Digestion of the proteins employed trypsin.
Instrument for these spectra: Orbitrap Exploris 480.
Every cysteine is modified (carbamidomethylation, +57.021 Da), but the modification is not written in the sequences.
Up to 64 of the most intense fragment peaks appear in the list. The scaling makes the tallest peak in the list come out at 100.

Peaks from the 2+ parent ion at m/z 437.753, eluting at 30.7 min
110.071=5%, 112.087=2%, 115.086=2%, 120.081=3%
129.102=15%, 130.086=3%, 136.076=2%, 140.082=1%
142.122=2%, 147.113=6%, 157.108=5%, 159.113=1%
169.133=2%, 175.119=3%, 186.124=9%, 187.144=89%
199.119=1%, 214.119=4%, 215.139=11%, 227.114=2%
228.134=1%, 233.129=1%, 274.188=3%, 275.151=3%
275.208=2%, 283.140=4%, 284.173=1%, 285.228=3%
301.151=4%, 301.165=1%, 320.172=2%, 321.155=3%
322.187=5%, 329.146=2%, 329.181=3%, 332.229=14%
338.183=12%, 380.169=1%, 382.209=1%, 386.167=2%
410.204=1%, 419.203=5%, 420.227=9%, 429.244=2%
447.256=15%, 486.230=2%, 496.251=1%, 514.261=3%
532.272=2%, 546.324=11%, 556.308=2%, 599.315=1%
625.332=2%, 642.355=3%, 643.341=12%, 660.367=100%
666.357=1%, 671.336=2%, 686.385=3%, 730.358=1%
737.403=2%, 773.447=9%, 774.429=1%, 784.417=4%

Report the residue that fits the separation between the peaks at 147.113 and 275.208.
The two peaks differ by 128.095; this matches lysine (K), residue mass 128.095.

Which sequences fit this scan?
{"TINVDGKK": "99%"}

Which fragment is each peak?
y1-H2O at 129.102, y1-NH3 at 130.086, y1 at 147.113, int(GK) at 186.124, a2 at 187.144, int(NV) at 214.119, b2 at 215.139, int(IN) at 228.134, y2 at 275.208, int(DGK) at 301.151, int(NVD) at 329.146, b3 at 329.181, y3 at 332.229, int(NVDG) at 386.167, precursor-NH3²⁺ at 429.244, y4 at 447.256, y5 at 546.324, y6-H2O at 642.355, y6-NH3 at 643.341, y6 at 660.367, y7 at 773.447